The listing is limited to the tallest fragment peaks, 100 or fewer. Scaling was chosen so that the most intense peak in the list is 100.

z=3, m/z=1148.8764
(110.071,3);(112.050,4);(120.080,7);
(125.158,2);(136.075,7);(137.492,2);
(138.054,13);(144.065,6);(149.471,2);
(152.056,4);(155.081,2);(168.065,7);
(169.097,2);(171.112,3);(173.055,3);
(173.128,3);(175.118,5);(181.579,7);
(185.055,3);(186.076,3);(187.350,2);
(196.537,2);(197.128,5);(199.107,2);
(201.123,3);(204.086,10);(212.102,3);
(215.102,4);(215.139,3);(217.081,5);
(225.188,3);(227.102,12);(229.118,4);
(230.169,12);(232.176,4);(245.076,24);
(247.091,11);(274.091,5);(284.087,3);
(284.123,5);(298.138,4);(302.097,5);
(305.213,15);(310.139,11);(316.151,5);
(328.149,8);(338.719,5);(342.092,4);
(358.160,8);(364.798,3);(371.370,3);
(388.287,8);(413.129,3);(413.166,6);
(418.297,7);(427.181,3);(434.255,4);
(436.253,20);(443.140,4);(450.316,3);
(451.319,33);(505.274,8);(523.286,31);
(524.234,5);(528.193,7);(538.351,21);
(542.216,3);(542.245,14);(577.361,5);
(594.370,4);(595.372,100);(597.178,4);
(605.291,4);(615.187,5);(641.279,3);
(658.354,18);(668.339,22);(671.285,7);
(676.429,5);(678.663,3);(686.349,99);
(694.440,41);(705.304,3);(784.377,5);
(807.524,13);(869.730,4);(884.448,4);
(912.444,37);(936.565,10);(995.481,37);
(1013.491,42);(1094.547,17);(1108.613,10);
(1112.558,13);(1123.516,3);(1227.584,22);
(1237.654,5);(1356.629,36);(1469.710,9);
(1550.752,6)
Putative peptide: (+304.21)-MSYPETVDEILDVS(+79.97)EDEGDELVGSK(+304.21)
How sure: very strong, 99%
Not ruled out: -
Molecular formula: C132[13C]14H233N28[15N]4O58PS
Monoisotopic mass: 3443.6076 Da
Mass error: -0.1 ppm
Explained intensity: 77%
Bond coverage: 17 of 24
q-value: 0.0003
From protein: Ankyrin-1 (Ank1, Q02357)
Residues: 800-824
Species: Mus musculus
Measured neutral mass: 3443.607 Da
Residues whose order the peaks leave open: P4-E5, L11-D16, G18-D19
Marked peaks:
- 595.37: y3
- 686.35: b3
- 1013.49: b6
- 694.44: y4
- 912.44: b5
- 995.48: b6-H2O
- 1356.63: b9
- 451.32: y1
- 523.29: b2
- 245.08: int DE
- 1227.58: b8
- 668.34: b3-H2O
- 538.35: y2
- 436.25: b1
- 658.35: a3
- 1094.55: b7-H2O
- 305.21: intact tag
- 542.25: int PETVD
- 807.52: y5
- 1112.56: b7
- 227.10: int PE
- 310.14: int PET-H2O
- 936.57: y6
- 1108.61: y8
- 1469.71: b10
- 505.27: b2-H2O
- 358.16: int DEI
- 328.15: int PET
- 136.08: imm(Y)
- 671.29: int PETVDE
- 1550.75: y12-H3PO4
- 302.10: int DEG
- 338.72: y4-H2O 2+
- 577.36: y3-H2O
- 1237.65: y9
- 217.08: int DE-CO
- 676.43: y4-H2O
- 316.15: int TVD
- 884.45: a5
- 298.14: int TVD-H2O
- 215.10: int VD
- 229.12: int LD
- 173.06: int GD
- 284.09: int DEG-H2O
- 173.13: int TV-CO
- 201.12: int TV
- 199.11: int PE-CO

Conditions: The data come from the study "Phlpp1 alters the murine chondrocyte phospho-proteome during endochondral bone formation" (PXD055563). Sample organism: Mus musculus. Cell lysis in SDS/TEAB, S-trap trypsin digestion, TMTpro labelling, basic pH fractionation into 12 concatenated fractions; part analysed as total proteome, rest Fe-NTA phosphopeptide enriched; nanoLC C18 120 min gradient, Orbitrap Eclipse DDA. Sample details: material: chondrocytes; extract: phosphopeptide enriched (Fe-NTA); fraction: 12. Proteins were subjected to digestion with trypsin.